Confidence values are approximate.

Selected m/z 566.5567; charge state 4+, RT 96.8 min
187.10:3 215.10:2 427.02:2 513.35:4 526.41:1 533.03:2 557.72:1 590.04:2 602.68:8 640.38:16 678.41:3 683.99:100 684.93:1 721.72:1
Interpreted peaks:
y(17)(3+) 683.99
y(15)(3+) 602.68
a(2) 187.10
b(2) 215.10
y(7)(2+) 427.02
Sequences that fit:
1) TLMLNDRIQNPDSLQHVLR: 0.90
Modifications: none
Elemental formula: C96H163N31O30S
Precursor mass error: +3.3 ppm
Matched intensity: 79%
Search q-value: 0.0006
Neutral mass: 2262.198 Da

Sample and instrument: The sample originates from Lathyrus oleraceus. The sample: strain: k-3358 (low responsive); material: root; treatment: Rhizobium leguminosarum bv. viciae RCAM 1026 + arbuscular mycorrhizal fungi; time: 4 weeks growth; medium: non-sterile soil. Proteins were proteolysed with trypsin. MS2 spectra: CID, acquired on LTQ Orbitrap. Fragment masses are of low resolution, good to about 0.5 m/z.